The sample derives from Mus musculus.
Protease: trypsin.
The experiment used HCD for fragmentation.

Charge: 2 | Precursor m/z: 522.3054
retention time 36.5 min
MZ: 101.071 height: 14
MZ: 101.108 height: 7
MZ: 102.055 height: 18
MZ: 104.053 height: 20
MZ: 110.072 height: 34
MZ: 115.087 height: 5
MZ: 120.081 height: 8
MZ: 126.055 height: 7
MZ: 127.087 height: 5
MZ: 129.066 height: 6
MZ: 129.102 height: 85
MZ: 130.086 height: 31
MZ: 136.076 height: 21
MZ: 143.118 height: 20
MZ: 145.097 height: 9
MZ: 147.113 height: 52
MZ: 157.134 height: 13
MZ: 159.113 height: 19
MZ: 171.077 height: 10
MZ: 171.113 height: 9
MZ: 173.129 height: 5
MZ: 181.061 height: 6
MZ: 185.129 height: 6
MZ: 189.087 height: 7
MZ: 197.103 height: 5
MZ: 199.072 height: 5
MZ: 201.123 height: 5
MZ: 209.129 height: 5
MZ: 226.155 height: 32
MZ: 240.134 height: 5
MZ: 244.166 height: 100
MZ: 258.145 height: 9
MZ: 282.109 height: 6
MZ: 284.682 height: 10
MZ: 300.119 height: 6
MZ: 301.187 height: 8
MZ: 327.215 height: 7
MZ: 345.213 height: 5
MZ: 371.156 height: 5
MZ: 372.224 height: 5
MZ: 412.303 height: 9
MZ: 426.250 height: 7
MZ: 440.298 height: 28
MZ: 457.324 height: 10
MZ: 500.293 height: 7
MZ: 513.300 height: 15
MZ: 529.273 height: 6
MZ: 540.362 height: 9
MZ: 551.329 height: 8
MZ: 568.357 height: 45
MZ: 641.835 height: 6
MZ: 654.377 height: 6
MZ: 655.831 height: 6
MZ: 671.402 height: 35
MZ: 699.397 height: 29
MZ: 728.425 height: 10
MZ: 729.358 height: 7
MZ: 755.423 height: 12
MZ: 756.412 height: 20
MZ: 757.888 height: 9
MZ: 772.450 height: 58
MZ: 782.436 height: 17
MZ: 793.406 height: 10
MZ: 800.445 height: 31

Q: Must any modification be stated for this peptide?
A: No.

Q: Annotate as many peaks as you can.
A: 147.11 y1 +K; 244.17 y2 +P; 345.21 y3 +T; 327.22 b3 +RGL; 440.30 b4 +I; 568.36 b5 +Q; 284.68 b5²⁺; 699.40 b6 +M; 800.45 b7 +T; 129.10 y1-H2O; 130.09 y1-NH3; 226.16 y2-H2O; 197.10 b2-NH3; 551.33 b5-NH3; 782.44 b7-H2O; 412.30 a4; 540.36 a5; 671.40 a6; 772.45 a7; 513.30 precursor-H2O²⁺; 101.07 immonium Q; 101.11 immonium K; 104.05 immonium M

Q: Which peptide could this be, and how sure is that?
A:
1. RGLIQMTPK (0.99)

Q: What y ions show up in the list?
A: y1, y2 and y3.

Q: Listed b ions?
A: b3, b4, b5, b6 and b7.